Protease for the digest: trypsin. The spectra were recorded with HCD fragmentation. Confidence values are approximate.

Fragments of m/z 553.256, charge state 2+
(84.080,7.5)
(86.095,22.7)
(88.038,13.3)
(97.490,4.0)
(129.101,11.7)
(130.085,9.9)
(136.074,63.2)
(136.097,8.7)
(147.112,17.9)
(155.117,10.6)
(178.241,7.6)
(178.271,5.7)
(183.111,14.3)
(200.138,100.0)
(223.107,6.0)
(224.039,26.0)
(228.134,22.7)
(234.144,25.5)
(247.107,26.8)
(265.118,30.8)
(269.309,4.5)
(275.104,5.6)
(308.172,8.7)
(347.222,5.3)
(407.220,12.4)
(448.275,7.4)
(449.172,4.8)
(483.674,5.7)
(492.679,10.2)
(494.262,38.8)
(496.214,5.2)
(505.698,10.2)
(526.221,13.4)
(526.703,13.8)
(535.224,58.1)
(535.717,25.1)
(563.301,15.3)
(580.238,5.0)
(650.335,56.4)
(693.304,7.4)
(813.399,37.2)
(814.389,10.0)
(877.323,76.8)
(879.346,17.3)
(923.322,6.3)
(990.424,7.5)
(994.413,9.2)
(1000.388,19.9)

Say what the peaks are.
136.074: imm. Y | 650.335: y6 | 813.399: y7 | 265.118: a2 | 234.144: y2 | 86.095: imm. L/I | 147.112: y1 | 563.301: y5 | 88.038: imm. D | 129.101: y1-H2O | 130.085: y1-NH3 | 84.080: imm. K-NH3 | 448.275: y4 | 275.104: b2-H2O

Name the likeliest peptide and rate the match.
EYYSDTLSK
Confidence in the match: near certain

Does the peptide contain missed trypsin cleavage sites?
None.